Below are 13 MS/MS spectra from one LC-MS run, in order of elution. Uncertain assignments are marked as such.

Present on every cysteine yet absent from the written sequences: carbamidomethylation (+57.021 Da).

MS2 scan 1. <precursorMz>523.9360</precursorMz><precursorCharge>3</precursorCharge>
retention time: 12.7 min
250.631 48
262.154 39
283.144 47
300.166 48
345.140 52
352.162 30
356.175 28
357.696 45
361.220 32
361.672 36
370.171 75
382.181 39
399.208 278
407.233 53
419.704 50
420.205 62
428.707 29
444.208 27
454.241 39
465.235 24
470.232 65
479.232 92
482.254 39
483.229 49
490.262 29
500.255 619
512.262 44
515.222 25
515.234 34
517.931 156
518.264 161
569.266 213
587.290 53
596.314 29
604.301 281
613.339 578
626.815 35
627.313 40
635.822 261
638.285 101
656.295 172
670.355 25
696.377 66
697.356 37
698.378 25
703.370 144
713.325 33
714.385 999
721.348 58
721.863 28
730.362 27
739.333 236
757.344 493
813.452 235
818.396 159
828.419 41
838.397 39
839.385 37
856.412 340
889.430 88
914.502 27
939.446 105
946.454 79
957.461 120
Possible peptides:
1. KGNPGDSTVTLTHSR | 0.99
Observed mass: 1568.786 Da
Order taken from the database: G2-N3, S14-R15
Fragment matches:
250.631 48 y4^2+
262.154 39 y2
283.144 47 b3-NH3
300.166 48 b3
345.140 52 ?
352.162 30 ?
356.175 28 ?
357.696 45 y6^2+
361.220 32 ?
361.672 36 ?
370.171 75 b8-H2O^2+
382.181 39 y3-NH3
399.208 278 y3
407.233 53 y7^2+
419.704 50 b9-H2O^2+
420.205 62 ?
428.707 29 b9^2+
444.208 27 ?
454.241 39 b5
465.235 24 ?
470.232 65 b10-H2O^2+
479.232 92 b10^2+
482.254 39 ?
483.229 49 y4-NH3
490.262 29 ?
500.255 619 y4
512.262 44 ?
515.222 25 ?
515.234 34 ?
517.931 156 parent-H2O^3+
518.264 161 parent-NH3^3+
569.266 213 b6
587.290 53 y11^2+
596.314 29 y5-NH3
604.301 281 ?
613.339 578 y5
626.815 35 y12-H2O^2+
627.313 40 y12-NH3^2+
635.822 261 y12^2+
638.285 101 b7-H2O
656.295 172 b7
670.355 25 ?
696.377 66 y6-H2O
697.356 37 y6-NH3
698.378 25 ?
703.370 144 ?
713.325 33 ?
714.385 999 y6
721.348 58 y14^2+
721.863 28 ?
730.362 27 ?
739.333 236 b8-H2O
757.344 493 b8
813.452 235 y7
818.396 159 ?
828.419 41 a9
838.397 39 b9-H2O
839.385 37 b9-NH3
856.412 340 b9
889.430 88 ?
914.502 27 y8
939.446 105 b10-H2O
946.454 79 ?
957.461 120 b10

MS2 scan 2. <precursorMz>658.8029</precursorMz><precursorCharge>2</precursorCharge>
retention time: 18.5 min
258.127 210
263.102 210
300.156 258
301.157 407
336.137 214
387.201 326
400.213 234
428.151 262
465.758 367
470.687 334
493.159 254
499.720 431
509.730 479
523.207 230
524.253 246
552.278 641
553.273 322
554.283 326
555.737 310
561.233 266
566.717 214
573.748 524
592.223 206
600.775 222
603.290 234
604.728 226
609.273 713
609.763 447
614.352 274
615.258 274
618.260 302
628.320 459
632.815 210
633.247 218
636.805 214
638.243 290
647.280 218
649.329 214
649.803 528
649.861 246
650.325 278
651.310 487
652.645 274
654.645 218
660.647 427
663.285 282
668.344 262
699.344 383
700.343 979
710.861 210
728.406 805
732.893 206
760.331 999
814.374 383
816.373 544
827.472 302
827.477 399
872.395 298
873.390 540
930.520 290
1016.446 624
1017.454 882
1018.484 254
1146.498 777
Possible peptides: no confident match
Observed mass: 1315.591 Da

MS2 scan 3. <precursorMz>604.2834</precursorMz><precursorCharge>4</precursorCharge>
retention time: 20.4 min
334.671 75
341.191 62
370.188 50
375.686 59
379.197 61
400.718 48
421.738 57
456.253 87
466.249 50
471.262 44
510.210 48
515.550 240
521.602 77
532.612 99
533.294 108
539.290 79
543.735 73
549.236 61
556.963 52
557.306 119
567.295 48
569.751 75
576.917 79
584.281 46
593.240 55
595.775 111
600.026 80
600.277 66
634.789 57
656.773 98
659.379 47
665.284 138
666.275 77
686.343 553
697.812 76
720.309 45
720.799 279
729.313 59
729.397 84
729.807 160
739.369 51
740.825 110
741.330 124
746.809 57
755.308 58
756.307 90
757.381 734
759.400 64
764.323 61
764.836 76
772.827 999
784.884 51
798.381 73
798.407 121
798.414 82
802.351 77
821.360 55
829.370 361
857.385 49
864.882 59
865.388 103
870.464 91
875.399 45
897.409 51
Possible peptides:
1. GRELTEALSQQDFHEQNM[Oxidation]HK | 0.90
Observed mass: 2413.104 Da
Order taken from the database: G1-L4, Q11-D12, F13-H14, E15-K20
Fragment matches:
334.671 75 b6-H2O^2+
341.191 62 ?
370.188 50 b7-H2O^2+
375.686 59 ?
379.197 61 b7^2+
400.718 48 ?
421.738 57 ?
456.253 87 b4
466.249 50 ?
471.262 44 ?
510.210 48 ?
515.550 240 y12^3+
521.602 77 ?
532.612 99 ?
533.294 108 ?
539.290 79 b5-H2O
543.735 73 y8^2+
549.236 61 ?
556.963 52 ?
557.306 119 b5
567.295 48 ?
569.751 75 ?
576.917 79 ?
584.281 46 ?
593.240 55 ?
595.775 111 ?
600.026 80 parent-NH3^4+
600.277 66 parent-NH3^4+ M+1
634.789 57 ?
656.773 98 y10-NH3^2+
659.379 47 ?
665.284 138 y10^2+
666.275 77 ?
686.343 553 b6
697.812 76 ?
720.309 45 y11-H2O^2+
720.799 279 y11-NH3^2+
729.313 59 y11^2+
729.397 84 ?
729.807 160 ?
739.369 51 b7-H2O
740.825 110 y12-CH4SO^2+
741.330 124 y12-CH4SO^2+ M+1
746.809 57 ?
755.308 58 ?
756.307 90 ?
757.381 734 b7
759.400 64 ?
764.323 61 y12-NH3^2+
764.836 76 ?
772.827 999 y12^2+
784.884 51 ?
798.381 73 b14-NH3^2+
798.407 121 ?
798.414 82 ?
802.351 77 y6
821.360 55 ?
829.370 361 y13^2+
857.385 49 ?
864.882 59 y14^2+
865.388 103 y14^2+ M+1
870.464 91 b8
875.399 45 ?
897.409 51 ?

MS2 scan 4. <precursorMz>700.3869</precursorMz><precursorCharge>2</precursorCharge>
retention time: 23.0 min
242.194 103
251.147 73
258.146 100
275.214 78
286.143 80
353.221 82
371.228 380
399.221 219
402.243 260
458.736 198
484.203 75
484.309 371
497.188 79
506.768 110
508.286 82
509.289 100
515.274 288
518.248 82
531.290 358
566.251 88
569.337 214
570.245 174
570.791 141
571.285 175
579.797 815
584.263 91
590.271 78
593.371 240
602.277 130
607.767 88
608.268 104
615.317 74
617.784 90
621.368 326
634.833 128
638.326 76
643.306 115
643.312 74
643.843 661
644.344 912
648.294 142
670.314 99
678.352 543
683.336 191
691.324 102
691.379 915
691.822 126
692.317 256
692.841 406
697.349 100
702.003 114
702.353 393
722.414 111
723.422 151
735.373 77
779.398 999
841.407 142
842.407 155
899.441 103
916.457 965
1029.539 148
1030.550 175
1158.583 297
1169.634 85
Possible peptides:
1. IKELHTFEGLGR | 0.99
Observed mass: 1398.759 Da
Order taken from the database: G9-R12
Fragment matches:
242.194 103 ?
251.147 73 LH internal
258.146 100 ?
275.214 78 ?
286.143 80 ?
353.221 82 ?
371.228 380 b3
399.221 219 ?
402.243 260 y4
458.736 198 y8^2+
484.203 75 ?
484.309 371 b4
497.188 79 ?
506.768 110 ?
508.286 82 KELH internal
509.289 100 ?
515.274 288 y9^2+
518.248 82 ?
531.290 358 y5
566.251 88 ?
569.337 214 ?
570.245 174 ?
570.791 141 y10-H2O^2+
571.285 175 y10-NH3^2+
579.797 815 y10^2+
584.263 91 ?
590.271 78 ?
593.371 240 a5
602.277 130 ?
607.767 88 ?
608.268 104 ?
615.317 74 ?
617.784 90 ?
621.368 326 b5
634.833 128 y11-H2O^2+
638.326 76 ?
643.306 115 ?
643.312 74 ?
643.843 661 y11^2+
644.344 912 y11^2+ M+1
648.294 142 ?
670.314 99 ?
678.352 543 y6
683.336 191 ?
691.324 102 ?
691.379 915 parent-H2O^2+
691.822 126 ?
692.317 256 ?
692.841 406 ?
697.349 100 ?
702.003 114 ?
702.353 393 ?
722.414 111 b6
723.422 151 ?
735.373 77 ?
779.398 999 y7
841.407 142 ?
842.407 155 ?
899.441 103 ?
916.457 965 y8
1029.539 148 y9
1030.550 175 y9 M+1
1158.583 297 y10
1169.634 85 ?

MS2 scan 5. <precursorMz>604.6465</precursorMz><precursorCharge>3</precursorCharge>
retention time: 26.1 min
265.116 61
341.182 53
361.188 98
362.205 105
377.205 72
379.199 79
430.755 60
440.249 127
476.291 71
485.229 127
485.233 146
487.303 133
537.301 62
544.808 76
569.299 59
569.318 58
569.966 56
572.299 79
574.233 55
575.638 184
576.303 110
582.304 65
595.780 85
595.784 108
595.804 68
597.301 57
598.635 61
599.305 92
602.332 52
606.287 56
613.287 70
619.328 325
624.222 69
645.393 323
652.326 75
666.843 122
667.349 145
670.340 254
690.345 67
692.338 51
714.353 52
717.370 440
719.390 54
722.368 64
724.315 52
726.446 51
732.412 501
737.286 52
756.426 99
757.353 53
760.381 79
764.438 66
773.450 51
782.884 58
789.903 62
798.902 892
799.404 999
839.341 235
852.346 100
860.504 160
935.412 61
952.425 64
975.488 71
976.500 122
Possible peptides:
1. SKYTEDDLKIELETK | 0.99
Observed mass: 1810.918 Da
Order taken from the database: E11-L12, T14-K15
Fragment matches:
265.116 61 YT internal
341.182 53 ?
361.188 98 b3-H2O
362.205 105 ?
377.205 72 y3
379.199 79 b3
430.755 60 y7^2+
440.249 127 ?
476.291 71 ?
485.229 127 ?
485.233 146 ?
487.303 133 y8^2+
537.301 62 ?
544.808 76 y9^2+
569.299 59 ?
569.318 58 ?
569.966 56 ?
572.299 79 ?
574.233 55 ?
575.638 184 y14^3+
576.303 110 ?
582.304 65 ?
595.780 85 ?
595.784 108 ?
595.804 68 ?
597.301 57 b10^2+
598.635 61 parent-H2O^3+
599.305 92 ?
602.332 52 y10^2+
606.287 56 ?
613.287 70 ?
619.328 325 y5
624.222 69 ?
645.393 323 ?
652.326 75 ?
666.843 122 y11^2+
667.349 145 y11^2+ M+1
670.340 254 ?
690.345 67 ?
692.338 51 ?
714.353 52 ?
717.370 440 y12^2+
719.390 54 ?
722.368 64 ?
724.315 52 b6
726.446 51 ?
732.412 501 y6
737.286 52 ?
756.426 99 ?
757.353 53 ?
760.381 79 ?
764.438 66 ?
773.450 51 ?
782.884 58 b13^2+
789.903 62 y13-H2O^2+
798.902 892 y13^2+
799.404 999 y13^2+ M+1
839.341 235 b7
852.346 100 ?
860.504 160 y7
935.412 61 b8-NH3
952.425 64 b8
975.488 71 ?
976.500 122 ?

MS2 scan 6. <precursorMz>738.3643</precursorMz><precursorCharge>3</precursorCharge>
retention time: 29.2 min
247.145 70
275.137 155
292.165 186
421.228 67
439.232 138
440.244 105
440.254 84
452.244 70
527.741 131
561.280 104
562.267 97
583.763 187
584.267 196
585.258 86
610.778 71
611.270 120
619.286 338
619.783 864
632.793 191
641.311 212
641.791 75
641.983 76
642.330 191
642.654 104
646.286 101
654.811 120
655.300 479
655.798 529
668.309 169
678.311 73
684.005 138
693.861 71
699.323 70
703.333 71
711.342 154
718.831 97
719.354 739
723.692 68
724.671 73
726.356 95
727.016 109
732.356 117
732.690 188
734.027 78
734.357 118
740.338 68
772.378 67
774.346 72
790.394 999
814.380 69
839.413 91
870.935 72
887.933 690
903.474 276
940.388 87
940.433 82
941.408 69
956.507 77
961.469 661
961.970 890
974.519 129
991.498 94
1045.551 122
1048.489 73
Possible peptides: no reliable match
Observed mass: 2212.071 Da
Some peaks fit a peptide that may have been co-isolated: HHNAYTTNLNAAIAGTDLEGK (3+), giving y7 719.35, y8 790.39, y9 903.47, y10 974.52, y11 1045.55

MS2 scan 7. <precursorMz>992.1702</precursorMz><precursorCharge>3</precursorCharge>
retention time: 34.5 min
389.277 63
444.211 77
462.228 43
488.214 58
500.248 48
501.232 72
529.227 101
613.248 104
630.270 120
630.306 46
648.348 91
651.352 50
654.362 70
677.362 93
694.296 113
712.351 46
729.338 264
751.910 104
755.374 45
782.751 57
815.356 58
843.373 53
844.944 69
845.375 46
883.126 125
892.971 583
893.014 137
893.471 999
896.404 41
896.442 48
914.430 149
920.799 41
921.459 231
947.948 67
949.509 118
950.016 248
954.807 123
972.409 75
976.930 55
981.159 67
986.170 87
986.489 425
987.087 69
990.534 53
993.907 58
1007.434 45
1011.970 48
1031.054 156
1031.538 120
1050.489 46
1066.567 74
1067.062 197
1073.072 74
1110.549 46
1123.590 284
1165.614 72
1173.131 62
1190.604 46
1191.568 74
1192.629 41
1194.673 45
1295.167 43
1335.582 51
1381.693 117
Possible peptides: no reliable match
Observed mass: 2973.489 Da

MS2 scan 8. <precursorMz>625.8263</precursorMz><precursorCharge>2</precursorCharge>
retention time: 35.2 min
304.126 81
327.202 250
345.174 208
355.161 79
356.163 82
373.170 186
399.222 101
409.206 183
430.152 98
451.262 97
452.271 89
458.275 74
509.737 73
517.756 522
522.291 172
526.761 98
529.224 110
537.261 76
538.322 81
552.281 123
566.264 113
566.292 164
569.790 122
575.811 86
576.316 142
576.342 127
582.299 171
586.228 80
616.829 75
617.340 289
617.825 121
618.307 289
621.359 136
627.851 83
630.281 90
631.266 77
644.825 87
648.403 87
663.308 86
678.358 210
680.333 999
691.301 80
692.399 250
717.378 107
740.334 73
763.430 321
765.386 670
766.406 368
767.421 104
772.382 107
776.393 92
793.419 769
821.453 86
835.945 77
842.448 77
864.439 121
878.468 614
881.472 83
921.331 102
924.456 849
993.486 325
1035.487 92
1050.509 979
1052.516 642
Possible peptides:
1. VVQMLNDYLR | 0.90
Observed mass: 1249.638 Da
Order taken from the database: Y8-R10
Fragment matches:
304.126 81 ?
327.202 250 b3
345.174 208 ?
355.161 79 ?
356.163 82 ?
373.170 186 ?
399.222 101 ?
409.206 183 ?
430.152 98 ?
451.262 97 y3
452.271 89 ?
458.275 74 ?
509.737 73 ?
517.756 522 y8-H2O^2+
522.291 172 ?
526.761 98 y8^2+
529.224 110 ?
537.261 76 ?
538.322 81 ?
552.281 123 ?
566.264 113 ?
566.292 164 y4
569.790 122 ?
575.811 86 ?
576.316 142 ?
576.342 127 ?
582.299 171 ?
586.228 80 ?
616.829 75 parent-H2O^2+
617.340 289 ?
617.825 121 ?
618.307 289 ?
621.359 136 ?
627.851 83 ?
630.281 90 ?
631.266 77 ?
644.825 87 ?
648.403 87 ?
663.308 86 y5-NH3
678.358 210 ?
680.333 999 y5
691.301 80 ?
692.399 250 ?
717.378 107 ?
740.334 73 ?
763.430 321 ?
765.386 670 ?
766.406 368 ?
767.421 104 ?
772.382 107 ?
776.393 92 y6-NH3
793.419 769 y6
821.453 86 ?
835.945 77 ?
842.448 77 ?
864.439 121 ?
878.468 614 ?
881.472 83 ?
921.331 102 ?
924.456 849 y7
993.486 325 ?
1035.487 92 y8-NH3
1050.509 979 ?
1052.516 642 y8
Apparently also in the isolation window: SEGVISLNEFR (2+), giving b4 373.17, y5 678.36, y6 765.39, y7 878.47

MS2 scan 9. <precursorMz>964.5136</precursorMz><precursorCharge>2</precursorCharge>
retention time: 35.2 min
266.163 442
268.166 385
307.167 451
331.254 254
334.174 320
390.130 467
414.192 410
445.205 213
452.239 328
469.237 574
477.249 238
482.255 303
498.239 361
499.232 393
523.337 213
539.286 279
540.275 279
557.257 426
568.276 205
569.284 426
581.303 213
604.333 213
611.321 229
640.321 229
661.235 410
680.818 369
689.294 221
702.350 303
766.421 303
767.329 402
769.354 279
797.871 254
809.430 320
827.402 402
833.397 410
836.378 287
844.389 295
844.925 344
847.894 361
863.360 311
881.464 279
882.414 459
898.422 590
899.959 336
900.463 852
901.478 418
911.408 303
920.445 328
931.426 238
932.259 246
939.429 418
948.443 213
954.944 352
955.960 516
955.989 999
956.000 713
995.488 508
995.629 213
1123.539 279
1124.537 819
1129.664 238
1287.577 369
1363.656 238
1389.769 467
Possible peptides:
1. KHDVVLILDEVQSGYGR | 0.90
Observed mass: 1927.013 Da
Order taken from the database: D3-I7, L8-Q12, S13-R17
Fragment matches:
266.163 442 b2
268.166 385 ?
307.167 451 ?
331.254 254 ?
334.174 320 ?
390.130 467 ?
414.192 410 ?
445.205 213 ?
452.239 328 ?
469.237 574 ?
477.249 238 ?
482.255 303 ?
498.239 361 ?
499.232 393 ?
523.337 213 ?
539.286 279 ?
540.275 279 ?
557.257 426 ?
568.276 205 ?
569.284 426 ?
581.303 213 ?
604.333 213 ?
611.321 229 ?
640.321 229 ?
661.235 410 ?
680.818 369 ?
689.294 221 ?
702.350 303 ?
766.421 303 ?
767.329 402 ?
769.354 279 ?
797.871 254 ?
809.430 320 ?
827.402 402 ?
833.397 410 ?
836.378 287 ?
844.389 295 ?
844.925 344 ?
847.894 361 ?
863.360 311 ?
881.464 279 ?
882.414 459 ?
898.422 590 ?
899.959 336 ?
900.463 852 y16^2+
901.478 418 ?
911.408 303 ?
920.445 328 ?
931.426 238 ?
932.259 246 ?
939.429 418 ?
948.443 213 ?
954.944 352 ?
955.960 516 ?
955.989 999 ?
956.000 713 parent-NH3^2+
995.488 508 ?
995.629 213 ?
1123.539 279 y10
1124.537 819 ?
1129.664 238 ?
1287.577 369 ?
1363.656 238 ?
1389.769 467 b12

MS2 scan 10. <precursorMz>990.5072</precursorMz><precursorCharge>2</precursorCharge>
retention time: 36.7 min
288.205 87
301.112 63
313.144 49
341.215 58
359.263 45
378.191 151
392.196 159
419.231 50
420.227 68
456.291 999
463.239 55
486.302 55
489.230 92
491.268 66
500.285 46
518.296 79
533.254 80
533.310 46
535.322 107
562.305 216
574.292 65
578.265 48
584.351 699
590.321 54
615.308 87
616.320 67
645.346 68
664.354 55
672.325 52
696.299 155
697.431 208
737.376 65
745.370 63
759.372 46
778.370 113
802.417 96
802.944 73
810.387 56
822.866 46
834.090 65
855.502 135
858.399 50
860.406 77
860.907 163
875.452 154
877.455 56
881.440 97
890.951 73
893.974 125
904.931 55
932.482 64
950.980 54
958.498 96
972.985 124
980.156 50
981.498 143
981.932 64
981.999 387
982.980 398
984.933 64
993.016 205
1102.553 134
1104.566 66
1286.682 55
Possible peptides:
1. VMFIATSNNM[Oxidation]SAIQPALR | 0.99
Observed mass: 1979.000 Da
Order taken from the database: V1-M2, T6-M10, S11-A12, P15-A16, L17-R18
Fragment matches:
288.205 87 y2
301.112 63 ?
313.144 49 ?
341.215 58 ?
359.263 45 ?
378.191 151 b3
392.196 159 ?
419.231 50 ?
420.227 68 ?
456.291 999 y4
463.239 55 MFIA internal
486.302 55 ?
489.230 92 ?
491.268 66 b4
500.285 46 ?
518.296 79 ?
533.254 80 ?
533.310 46 ?
535.322 107 ?
562.305 216 b5
574.292 65 ?
578.265 48 ?
584.351 699 y5
590.321 54 ?
615.308 87 ?
616.320 67 ?
645.346 68 b6-H2O
664.354 55 ?
672.325 52 ?
696.299 155 ?
697.431 208 y6
737.376 65 ?
745.370 63 y14^2+
759.372 46 ?
778.370 113 ?
802.417 96 ?
802.944 73 ?
810.387 56 ?
822.866 46 ?
834.090 65 ?
855.502 135 y8
858.399 50 ?
860.406 77 ?
860.907 163 ?
875.452 154 y16^2+
877.455 56 ?
881.440 97 ?
890.951 73 ?
893.974 125 ?
904.931 55 ?
932.482 64 ?
950.980 54 ?
958.498 96 ?
972.985 124 ?
980.156 50 ?
981.498 143 parent-H2O^2+
981.932 64 ?
981.999 387 parent-NH3^2+
982.980 398 ?
984.933 64 ?
993.016 205 ?
1102.553 134 ?
1104.566 66 ?
1286.682 55 ?

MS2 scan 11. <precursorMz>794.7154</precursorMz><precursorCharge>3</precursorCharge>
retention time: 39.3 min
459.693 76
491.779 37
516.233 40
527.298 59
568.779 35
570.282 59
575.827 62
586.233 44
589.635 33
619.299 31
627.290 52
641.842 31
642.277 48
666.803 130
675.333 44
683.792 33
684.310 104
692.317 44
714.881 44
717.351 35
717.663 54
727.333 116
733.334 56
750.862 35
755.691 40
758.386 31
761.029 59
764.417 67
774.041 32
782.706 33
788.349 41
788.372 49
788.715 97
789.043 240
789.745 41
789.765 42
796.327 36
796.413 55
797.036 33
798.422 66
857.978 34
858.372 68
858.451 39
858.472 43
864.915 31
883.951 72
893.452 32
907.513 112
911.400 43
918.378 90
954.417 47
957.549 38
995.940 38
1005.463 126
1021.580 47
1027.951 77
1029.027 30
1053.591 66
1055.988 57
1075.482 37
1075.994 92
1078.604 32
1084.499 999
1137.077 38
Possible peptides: none found
Observed mass: 2381.124 Da

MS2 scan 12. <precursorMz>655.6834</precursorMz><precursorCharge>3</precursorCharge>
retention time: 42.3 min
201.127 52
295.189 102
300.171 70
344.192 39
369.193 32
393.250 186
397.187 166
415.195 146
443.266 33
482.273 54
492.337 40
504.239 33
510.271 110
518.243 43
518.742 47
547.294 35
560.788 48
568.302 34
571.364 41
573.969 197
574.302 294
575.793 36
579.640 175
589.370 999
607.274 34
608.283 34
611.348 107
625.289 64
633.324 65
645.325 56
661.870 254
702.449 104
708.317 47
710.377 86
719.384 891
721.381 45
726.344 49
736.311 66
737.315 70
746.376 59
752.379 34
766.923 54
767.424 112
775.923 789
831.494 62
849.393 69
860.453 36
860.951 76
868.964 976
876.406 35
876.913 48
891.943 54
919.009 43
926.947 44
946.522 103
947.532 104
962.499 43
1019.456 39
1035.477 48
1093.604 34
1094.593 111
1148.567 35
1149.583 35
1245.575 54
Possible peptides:
1. EIWIDSKFDEIPVFVK | 0.90
Observed mass: 1964.028 Da
Order taken from the database: E1-S6, P12-V13, F14-K16
Fragment matches:
201.127 52 ?
295.189 102 y5^2+
300.171 70 ?
344.192 39 ?
369.193 32 ?
393.250 186 y3
397.187 166 ?
415.195 146 WID internal
443.266 33 PVFV internal
482.273 54 ?
492.337 40 ?
504.239 33 ?
510.271 110 b8^2+
518.243 43 ?
518.742 47 ?
547.294 35 y9^2+
560.788 48 ?
568.302 34 ?
571.364 41 ?
573.969 197 ?
574.302 294 ?
575.793 36 ?
579.640 175 ?
589.370 999 y5
607.274 34 ?
608.283 34 ?
611.348 107 y10^2+
625.289 64 ?
633.324 65 ?
645.325 56 ?
661.870 254 ?
702.449 104 y6
708.317 47 ?
710.377 86 ?
719.384 891 ?
721.381 45 ?
726.344 49 b6-H2O
736.311 66 ?
737.315 70 ?
746.376 59 ?
752.379 34 ?
766.923 54 ?
767.424 112 ?
775.923 789 ?
831.494 62 y7
849.393 69 ?
860.453 36 ?
860.951 76 ?
868.964 976 ?
876.406 35 ?
876.913 48 ?
891.943 54 ?
919.009 43 ?
926.947 44 ?
946.522 103 y8
947.532 104 y8 M+1
962.499 43 ?
1019.456 39 ?
1035.477 48 ?
1093.604 34 y9
1094.593 111 ?
1148.567 35 ?
1149.583 35 ?
1245.575 54 b10-H2O

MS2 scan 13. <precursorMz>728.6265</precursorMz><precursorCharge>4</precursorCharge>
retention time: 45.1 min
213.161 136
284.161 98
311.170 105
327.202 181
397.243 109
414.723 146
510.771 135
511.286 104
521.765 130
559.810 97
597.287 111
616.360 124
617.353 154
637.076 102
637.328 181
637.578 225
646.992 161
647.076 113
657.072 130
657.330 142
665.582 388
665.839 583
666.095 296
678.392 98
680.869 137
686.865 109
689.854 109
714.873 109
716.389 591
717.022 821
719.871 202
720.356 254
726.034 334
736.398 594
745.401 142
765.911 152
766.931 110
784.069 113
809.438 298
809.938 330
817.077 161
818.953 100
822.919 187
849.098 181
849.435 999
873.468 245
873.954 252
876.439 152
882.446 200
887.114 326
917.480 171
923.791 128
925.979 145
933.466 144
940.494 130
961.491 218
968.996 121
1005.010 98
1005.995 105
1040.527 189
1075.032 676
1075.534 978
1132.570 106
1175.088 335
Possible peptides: unknown
Observed mass: 2910.477 Da

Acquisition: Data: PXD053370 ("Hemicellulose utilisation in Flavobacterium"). Sample: Flavobacterium sp. F52. Whole-cell proteomics of Flavobacterium strains grown on xyloglucan versus glucose as sole carbon source to identify the machinery for xyloglucan utilisation. Triplicate cultures were compared by label-free quantification, revealing an induced polysaccharide utilisation locus (XyGUL). The sample: material: whole cells; medium: minimal A medium with glucose. Protease: trypsin. The data come from Orbitrap Fusion.